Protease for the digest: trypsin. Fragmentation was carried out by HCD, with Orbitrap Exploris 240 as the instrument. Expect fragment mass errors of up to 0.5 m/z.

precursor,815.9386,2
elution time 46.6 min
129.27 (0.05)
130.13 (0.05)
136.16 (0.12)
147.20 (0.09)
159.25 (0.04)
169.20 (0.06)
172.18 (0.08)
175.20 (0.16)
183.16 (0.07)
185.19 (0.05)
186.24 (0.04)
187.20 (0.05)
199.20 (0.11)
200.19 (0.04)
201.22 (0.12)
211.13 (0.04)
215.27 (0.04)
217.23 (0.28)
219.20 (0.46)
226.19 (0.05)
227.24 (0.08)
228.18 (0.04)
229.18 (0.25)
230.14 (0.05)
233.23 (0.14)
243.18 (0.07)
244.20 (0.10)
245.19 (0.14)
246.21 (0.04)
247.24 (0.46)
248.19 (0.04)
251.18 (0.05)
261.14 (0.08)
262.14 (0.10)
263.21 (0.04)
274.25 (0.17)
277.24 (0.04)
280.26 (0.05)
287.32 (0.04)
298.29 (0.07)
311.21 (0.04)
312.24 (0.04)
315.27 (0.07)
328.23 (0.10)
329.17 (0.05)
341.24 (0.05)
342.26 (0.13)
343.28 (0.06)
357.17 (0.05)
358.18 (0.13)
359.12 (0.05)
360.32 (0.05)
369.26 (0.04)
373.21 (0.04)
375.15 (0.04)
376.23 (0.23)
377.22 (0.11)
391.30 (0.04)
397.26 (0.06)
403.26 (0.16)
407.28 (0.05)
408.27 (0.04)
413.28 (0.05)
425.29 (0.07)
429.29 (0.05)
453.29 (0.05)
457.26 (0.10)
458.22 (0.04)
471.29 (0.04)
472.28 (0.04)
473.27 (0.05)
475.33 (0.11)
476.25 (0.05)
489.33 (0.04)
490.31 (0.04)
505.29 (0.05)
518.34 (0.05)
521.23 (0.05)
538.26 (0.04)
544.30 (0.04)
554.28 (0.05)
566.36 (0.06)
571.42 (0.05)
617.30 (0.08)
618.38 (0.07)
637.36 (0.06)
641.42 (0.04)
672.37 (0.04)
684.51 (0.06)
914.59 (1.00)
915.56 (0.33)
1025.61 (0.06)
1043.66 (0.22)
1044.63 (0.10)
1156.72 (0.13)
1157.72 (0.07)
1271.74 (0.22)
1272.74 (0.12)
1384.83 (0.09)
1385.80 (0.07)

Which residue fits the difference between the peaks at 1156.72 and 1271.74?
The residue matching the gap of 115.02 is aspartate (D), residue mass 115.03.

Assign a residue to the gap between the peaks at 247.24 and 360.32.
Subtraction gives 113.08, which matches the residue mass of leucine or isoleucine (L/I) (113.08).

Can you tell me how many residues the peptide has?
A total of 14 residues.

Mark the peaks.
175.20 y1
274.25 y2
403.26 y3
518.34 y4
617.30 y5
914.59 y8
1043.66 y9
1156.72 y10
1271.74 y11
1384.83 y12
247.24 b2
360.32 b3
475.33 b4
1025.61 y9-H2O
229.18 b2-H2O
342.26 b3-H2O
457.26 b4-H2O
219.20 a2
458.22 b4-H2O M+1
1044.63 y9 M+1
1157.72 y10 M+1
1272.74 y11 M+1
1385.80 y12 M+1

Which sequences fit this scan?
VFIDLEPTVVDEVR
Posterior probability: 99%
Alternatives: -

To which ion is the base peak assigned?
The peak at m/z 914.59 belongs to y8, i.e. the last 8 residues (PTVVDEVR), charge 1+.

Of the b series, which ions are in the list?
b2, b3 and b4.

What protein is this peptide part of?
Tubulin alpha chain (408388, A0A7M7GZE6), residues 66 to 79 (shared; other genes: 1).